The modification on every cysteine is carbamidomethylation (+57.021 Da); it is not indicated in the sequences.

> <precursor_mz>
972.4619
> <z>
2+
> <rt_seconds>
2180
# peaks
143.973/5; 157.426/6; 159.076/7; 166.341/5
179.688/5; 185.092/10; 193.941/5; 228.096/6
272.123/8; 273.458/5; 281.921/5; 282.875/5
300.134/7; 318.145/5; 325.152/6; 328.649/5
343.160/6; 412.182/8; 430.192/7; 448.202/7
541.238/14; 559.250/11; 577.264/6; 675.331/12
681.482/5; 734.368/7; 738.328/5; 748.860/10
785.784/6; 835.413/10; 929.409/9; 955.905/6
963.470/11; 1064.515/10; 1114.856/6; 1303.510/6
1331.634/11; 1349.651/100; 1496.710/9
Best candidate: TTSASFPSTTGATSGSTTGPK (confidence 0.90)
PTMs: none | Chemical formula: C80H130N22O34 | Calculated monoisotopic mass: 1942.9120 Da | Error: -1.4 ppm | Explained intensity: 61% | Backbone bonds with an ion: 6 of 20 | Protein's organism: Sparus aurata | Neutral mass: 1942.909 Da
Fragment matches: 159.076: int SA, 185.092: b2-H2O, 272.123: b3-H2O, 343.160: b4-H2O, 430.192: b5-H2O, 448.202: b5, 577.264: b6-H2O, 675.331: y15^2+, 734.368: y8, 748.860: y16^2+, 835.413: y9, 963.470: y11, 1064.515: y12, 1331.634: y15-H2O, 1349.651: y15, 1496.710: y16

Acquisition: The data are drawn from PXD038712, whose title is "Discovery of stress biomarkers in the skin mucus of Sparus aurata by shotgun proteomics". In terms of species, the sample is from Sparus aurata. Conditions of this sample: material: skin mucus; treatment: hypoxia. Proteins were digested with trypsin. What were the spectra measured on? Q Exactive.